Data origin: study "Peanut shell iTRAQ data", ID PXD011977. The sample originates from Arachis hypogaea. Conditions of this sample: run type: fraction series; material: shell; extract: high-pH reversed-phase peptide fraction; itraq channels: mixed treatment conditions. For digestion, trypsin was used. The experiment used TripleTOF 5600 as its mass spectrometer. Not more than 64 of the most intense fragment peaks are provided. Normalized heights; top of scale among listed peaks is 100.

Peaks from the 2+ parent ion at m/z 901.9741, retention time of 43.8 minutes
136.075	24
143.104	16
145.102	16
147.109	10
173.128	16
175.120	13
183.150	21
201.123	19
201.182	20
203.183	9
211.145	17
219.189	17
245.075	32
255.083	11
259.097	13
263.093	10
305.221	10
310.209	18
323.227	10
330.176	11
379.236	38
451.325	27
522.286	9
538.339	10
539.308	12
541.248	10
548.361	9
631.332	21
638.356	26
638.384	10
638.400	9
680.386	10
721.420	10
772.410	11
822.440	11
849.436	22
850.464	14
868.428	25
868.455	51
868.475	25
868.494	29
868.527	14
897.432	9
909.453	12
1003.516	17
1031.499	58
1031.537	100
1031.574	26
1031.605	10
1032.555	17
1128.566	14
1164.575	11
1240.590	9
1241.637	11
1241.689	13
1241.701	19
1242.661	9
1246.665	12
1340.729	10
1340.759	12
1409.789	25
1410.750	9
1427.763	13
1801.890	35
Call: [iTRAQ8plex]-SFVTEYPIVSIED
Confidence in the match: confident
Modifications: an iTRAQ 8-plex tag on the N-terminus | Chemical formula: C76[13C]7H127N16[15N]O27 | Precursor error: +2.4 ppm | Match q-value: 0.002 | Order not fixed by the main ion series: S1-F2, T4-E5, I11-D13
Identified fragments: 1031.537: b6 | 245.075: y2-H2O | 1409.789: b10-H2O | 868.475: b5 | 136.075: Imm-Y | 1128.566: b7 | 850.464: b5-H2O | 1427.763: b10 | 1241.689: b8 | 539.308: b2 | 772.410: y7 | 721.420: b4-H2O | 638.384: b3 | 1340.729: b9